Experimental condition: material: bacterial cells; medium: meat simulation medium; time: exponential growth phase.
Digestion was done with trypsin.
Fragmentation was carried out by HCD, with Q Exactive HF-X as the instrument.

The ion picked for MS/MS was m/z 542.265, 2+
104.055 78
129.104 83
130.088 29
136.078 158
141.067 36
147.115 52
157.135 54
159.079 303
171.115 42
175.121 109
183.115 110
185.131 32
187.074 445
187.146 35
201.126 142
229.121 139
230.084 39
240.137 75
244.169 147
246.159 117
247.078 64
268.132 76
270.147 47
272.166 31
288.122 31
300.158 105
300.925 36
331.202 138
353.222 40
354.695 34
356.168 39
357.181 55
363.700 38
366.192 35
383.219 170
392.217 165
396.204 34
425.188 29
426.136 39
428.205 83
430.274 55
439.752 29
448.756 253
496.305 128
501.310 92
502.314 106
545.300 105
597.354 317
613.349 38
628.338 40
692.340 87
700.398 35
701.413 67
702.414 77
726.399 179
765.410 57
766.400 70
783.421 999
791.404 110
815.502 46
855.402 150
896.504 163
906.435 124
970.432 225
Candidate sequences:
#1 IDYM(+15.99)DVSPK (0.50)
#2 LDYM(+15.99)DVSPK (0.50)
Labelled peaks (best match):
ion	m/z
y1	147.115
y2	244.169
y3	331.202
y4	430.274
y5	545.300
y6	692.340
y7	855.402
y7++	428.205
y8	970.432
b2	229.121
y1-H2O	129.104
y1-NH3	130.088
y6-CH4SO	628.338
y7-CH4SO	791.404
y7-CH4SO++	396.204
y8-CH4SO	906.435
a2	201.126
DYM(+15.99) internal	426.136
imm(M)	104.055
imm(Y)	136.078
Likely interfering peptide: DALGETLHAR/2 at m/z 541.79, with y1 175.121, b2 187.074, y2 246.159, b3 300.158, b4 357.181, y3 383.219, y4 496.305, y5 597.354, y6 726.399, y7 783.421, y8 896.504